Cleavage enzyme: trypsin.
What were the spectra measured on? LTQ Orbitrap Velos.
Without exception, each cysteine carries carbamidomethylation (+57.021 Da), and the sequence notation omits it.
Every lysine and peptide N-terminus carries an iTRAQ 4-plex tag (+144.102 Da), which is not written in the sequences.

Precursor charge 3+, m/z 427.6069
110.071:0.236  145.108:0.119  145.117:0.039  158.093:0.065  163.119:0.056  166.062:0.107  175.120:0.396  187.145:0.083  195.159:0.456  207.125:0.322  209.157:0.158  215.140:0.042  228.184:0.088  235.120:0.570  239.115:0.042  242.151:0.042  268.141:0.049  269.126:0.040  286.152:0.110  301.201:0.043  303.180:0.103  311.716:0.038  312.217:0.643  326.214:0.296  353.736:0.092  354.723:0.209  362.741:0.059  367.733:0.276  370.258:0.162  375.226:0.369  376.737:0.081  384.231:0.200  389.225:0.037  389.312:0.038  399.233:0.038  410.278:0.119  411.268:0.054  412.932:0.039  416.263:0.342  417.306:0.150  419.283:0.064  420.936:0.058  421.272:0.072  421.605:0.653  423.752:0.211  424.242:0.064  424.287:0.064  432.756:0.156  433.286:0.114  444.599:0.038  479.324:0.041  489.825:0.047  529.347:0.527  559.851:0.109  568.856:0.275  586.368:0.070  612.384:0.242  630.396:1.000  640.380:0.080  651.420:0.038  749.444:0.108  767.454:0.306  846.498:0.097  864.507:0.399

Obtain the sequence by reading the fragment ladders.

From precursor m/z 427.6069 and charge 3+, the neutral mass comes to 1279.799 Da.

y ions read from the C-terminal end; the starting point is water plus a proton (19.018):
y1 175.120: +156.102 = R
y2 303.180: +128.060 = Q
y3 416.263: +113.083 = L/I
y4 529.347: +113.084 = L/I
y5 630.396: +101.049 = T
y6 767.454: +137.058 = H
y7 864.507: +97.053 = P
Final y -> MH+: 416.30 = K(+144.10) with the terminal +144.10

b ions read from the N-terminal end; the starting point is a proton (1.007):
b1 417.306: +416.299 = K(+144.10) with the terminal +144.10
b3 651.420: +234.114 = a gap (could be A + Y, or F + S, or H + P, in either order)

We match the spectrum to KPHTLLQR, calculated mass 1279.797 Da. The ladders do not distinguish L from I.

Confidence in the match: firm
Assigned peaks: {"y1": 175.12, "y2": 303.18, "y3": 416.26, "y4": 529.35, "y5": 630.40, "y6": 767.45, "y6(2+)": 384.23, "y7": 864.51, "y7(2+)": 432.76, "b1": 417.31, "b1(2+)": 209.16, "b3": 651.42, "b3(2+)": 326.21, "b4(2+)": 376.74, "b6(2+)": 489.83, "y1-NH3": 158.09, "y2-NH3": 286.15, "y3-NH3": 399.23, "y5-H2O": 612.38, "y6-H2O": 749.44, "y6-H2O(2+)": 375.23, "y7-H2O": 846.50, "y7-H2O(2+)": 423.75, "y7-NH3(2+)": 424.24, "b4-H2O(2+)": 367.73, "a1": 389.31, "precursor-H2O(3+)": 421.61, "internal-TL-CO": 187.15, "internal-PH-CO": 207.13, "internal-TL": 215.14, "internal-PH": 235.12, "internal-HT": 239.12, "internal-LQ": 242.15, "imm. H": 110.07, "whole tag": 145.11}